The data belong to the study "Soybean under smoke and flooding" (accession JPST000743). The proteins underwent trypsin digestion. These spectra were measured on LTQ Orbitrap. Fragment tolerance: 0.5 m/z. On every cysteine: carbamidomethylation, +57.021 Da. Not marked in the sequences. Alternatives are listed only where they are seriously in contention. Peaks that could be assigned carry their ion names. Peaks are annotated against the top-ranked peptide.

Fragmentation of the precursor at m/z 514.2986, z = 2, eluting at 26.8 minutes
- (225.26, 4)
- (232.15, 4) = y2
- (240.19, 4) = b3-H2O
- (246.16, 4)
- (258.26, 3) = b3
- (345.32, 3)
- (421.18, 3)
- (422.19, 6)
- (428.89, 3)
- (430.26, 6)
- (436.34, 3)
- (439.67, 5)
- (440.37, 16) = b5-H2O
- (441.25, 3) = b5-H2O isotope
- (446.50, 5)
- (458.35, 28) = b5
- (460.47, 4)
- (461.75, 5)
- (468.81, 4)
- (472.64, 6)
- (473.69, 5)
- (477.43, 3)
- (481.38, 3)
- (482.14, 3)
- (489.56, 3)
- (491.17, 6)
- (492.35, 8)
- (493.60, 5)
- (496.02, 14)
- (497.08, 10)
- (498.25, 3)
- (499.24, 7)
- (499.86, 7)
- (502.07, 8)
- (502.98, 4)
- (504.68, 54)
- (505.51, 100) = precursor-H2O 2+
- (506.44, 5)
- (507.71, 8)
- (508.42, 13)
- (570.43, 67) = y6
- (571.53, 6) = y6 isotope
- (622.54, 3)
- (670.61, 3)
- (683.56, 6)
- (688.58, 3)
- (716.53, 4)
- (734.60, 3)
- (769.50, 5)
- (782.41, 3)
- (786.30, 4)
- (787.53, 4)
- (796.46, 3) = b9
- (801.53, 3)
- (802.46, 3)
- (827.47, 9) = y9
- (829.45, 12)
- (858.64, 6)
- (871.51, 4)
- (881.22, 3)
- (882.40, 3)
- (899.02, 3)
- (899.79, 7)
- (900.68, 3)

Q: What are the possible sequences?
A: LSGSIPAGIGR (99%)

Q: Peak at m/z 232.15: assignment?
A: The annotation at m/z 232.15 is y2, which stands for the last 2 residues (GR), charge 1+.